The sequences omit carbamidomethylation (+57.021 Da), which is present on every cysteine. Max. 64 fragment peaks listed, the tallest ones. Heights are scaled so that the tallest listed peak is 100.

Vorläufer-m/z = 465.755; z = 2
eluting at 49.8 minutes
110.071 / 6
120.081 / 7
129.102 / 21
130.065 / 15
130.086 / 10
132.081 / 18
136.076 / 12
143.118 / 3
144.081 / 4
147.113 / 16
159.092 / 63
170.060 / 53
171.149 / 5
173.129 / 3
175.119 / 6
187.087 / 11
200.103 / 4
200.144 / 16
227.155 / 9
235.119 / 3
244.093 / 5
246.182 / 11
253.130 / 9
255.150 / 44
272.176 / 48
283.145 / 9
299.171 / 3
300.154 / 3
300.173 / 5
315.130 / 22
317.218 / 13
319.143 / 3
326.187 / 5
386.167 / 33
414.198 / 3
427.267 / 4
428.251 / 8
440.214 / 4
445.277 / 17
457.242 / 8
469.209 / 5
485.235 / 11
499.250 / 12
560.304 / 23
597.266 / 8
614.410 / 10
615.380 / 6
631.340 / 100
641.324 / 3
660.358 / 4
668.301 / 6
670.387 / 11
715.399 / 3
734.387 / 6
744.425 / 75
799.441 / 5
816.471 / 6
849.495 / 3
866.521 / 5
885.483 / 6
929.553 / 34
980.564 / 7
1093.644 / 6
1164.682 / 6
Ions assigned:
147.113	y1
246.182	y2
317.218	y3
445.277	y4
560.304	y5
631.340	y6
744.425	y7
300.173	b2
129.102	y1-H2O
130.086	y1-NH3
427.267	y4-H2O
428.251	y4-NH3
597.266	b5-NH3
668.301	b6-NH3
272.176	a2
457.242	p-NH3^2+
200.103	internal-QA
244.093	internal-DQ
299.171	internal-QAV
300.154	internal-LAD
315.130	internal-ADQ
386.167	internal-ADQA
159.092	immonium W
Top hit: WLADQAVK (99%)
PTMs: none; Molecular formula: C43H67N11O12; Theoretical neutral mass: 929.4971 Da; Stretches of unproven order: none
Another precursor seems to contribute: DNALNPERPVLR (3+), giving y1 175.119, b4 414.198, y7 866.521, y8 980.564, y9 1093.644, y10 1164.682

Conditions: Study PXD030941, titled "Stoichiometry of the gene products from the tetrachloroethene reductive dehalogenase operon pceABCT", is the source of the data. Peptides were generated by digestion with trypsin. MS used: Orbitrap Exploris 480.